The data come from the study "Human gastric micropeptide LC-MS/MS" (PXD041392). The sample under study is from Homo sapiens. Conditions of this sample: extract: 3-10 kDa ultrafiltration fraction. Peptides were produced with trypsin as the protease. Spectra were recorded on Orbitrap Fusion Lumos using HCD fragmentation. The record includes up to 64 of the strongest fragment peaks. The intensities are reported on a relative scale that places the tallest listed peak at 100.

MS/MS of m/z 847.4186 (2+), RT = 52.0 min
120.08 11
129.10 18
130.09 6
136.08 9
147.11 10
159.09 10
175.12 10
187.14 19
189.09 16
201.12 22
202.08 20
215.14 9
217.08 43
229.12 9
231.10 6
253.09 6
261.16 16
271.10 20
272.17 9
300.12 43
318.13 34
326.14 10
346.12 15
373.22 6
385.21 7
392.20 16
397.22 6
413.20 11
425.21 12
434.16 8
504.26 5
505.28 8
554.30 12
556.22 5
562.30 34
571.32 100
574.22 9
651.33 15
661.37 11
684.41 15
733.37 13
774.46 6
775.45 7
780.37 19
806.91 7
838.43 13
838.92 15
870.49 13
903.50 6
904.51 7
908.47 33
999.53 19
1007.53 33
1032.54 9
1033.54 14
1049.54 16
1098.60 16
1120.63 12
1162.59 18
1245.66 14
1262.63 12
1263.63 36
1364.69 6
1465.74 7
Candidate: EVTDEIVKEFMTPR (confidence 90%)
Molecular formula: C74H120N18O25S
Monoisotopic mass: 1692.8393 Da
Backbone bonds with an ion: 11 of 13
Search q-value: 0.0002
Protein match: Tryptophan--tRNA ligase, cytoplasmic (WARS1, P23381)
Measured neutral mass: 1692.823 Da
Order not shown by the fragments: E1-V2, D4-E5
Peak identities: y1 175.12; y2 272.17; y3 373.22; y4 504.26; y5 651.33; y6 780.37; y7 908.47; y8 1007.53; y9 1120.63; y11 1364.69; y12 1465.74; y12++ 733.37; b2 229.12; a2 201.12; parent-H2O++ 838.43; parent-NH3++ 838.92; int. TDE 346.12; imm. F 120.08
Probable second peptide in the scan: SETITEEELVGLMNK, 2+, precursor 846.92. Ions: y1 147.11; b2 217.08; y2 261.16; b3 318.13; y3 392.20; y4 505.28; y5 562.30; y6 661.37; y9 1032.54; y11 1262.63